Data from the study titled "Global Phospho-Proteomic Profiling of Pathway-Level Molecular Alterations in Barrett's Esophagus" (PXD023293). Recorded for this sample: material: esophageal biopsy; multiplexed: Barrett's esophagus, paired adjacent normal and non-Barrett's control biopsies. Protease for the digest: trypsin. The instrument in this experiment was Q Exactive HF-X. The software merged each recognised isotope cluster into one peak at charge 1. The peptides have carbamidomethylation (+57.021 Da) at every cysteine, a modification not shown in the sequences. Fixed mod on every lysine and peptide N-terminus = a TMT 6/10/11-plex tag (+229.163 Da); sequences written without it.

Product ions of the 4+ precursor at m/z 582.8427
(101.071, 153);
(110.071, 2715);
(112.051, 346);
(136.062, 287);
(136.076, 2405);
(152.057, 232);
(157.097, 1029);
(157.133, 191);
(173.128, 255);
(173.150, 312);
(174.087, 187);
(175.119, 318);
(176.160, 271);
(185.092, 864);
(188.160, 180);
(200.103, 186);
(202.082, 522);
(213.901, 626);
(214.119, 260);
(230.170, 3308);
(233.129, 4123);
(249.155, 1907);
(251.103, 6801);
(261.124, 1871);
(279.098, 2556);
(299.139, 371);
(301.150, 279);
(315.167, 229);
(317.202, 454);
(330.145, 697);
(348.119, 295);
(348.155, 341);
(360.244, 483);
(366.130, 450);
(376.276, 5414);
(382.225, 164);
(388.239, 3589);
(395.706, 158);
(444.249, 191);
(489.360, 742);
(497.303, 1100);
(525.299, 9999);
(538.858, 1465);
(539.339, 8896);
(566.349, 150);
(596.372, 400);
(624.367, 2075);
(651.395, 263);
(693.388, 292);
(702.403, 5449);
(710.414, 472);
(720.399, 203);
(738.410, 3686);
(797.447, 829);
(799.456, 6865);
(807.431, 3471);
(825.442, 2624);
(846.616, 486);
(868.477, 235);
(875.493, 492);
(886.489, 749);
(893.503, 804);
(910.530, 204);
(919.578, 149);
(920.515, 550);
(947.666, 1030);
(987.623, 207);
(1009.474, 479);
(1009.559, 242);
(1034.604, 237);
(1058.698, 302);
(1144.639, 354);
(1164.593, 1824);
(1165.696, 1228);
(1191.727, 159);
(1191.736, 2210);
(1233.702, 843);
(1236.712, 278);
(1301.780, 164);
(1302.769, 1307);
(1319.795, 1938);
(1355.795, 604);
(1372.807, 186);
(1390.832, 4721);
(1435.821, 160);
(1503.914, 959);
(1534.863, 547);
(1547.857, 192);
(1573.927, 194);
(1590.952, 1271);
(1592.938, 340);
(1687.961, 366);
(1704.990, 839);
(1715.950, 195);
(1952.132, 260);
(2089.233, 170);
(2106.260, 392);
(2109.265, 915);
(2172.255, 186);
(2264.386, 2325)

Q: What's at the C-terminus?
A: K (lysine).

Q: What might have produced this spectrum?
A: SAHVNSLAQDETKLK
Confidence: very strong

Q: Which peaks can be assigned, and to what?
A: immonium Q at 101.071, immonium H at 110.071, internal-NS-CO at 174.087, internal-AQ at 200.103, internal-NS at 202.082, internal-VN at 214.119, cleaved tag at 230.170, internal-VNS at 301.150, internal-NSL at 315.167, b1 at 317.202, a2 at 360.244, y1 at 376.276, b2 at 388.239, y2 at 489.360, a3 at 497.303, b3 at 525.299, y5(2+) at 538.858, y6(2+) at 596.372, b4 at 624.367, y7-H2O(2+) at 651.395, a5 at 710.414, b5-H2O at 720.399, b5 at 738.410, a6 at 797.447, b6-H2O at 807.431, b6 at 825.442, y3 at 846.616, y4 at 947.666, b8 at 1009.559, y5-H2O at 1058.698, y6 at 1191.736, y7-H2O at 1301.780, y7-NH3 at 1302.769, y7 at 1319.795, y8 at 1390.832, y9 at 1503.914, y10-NH3 at 1573.927, y10 at 1590.952, y11-NH3 at 1687.961, y11 at 1704.990

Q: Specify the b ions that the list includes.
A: b1, b2, b3, b4, b5, b6 and b8.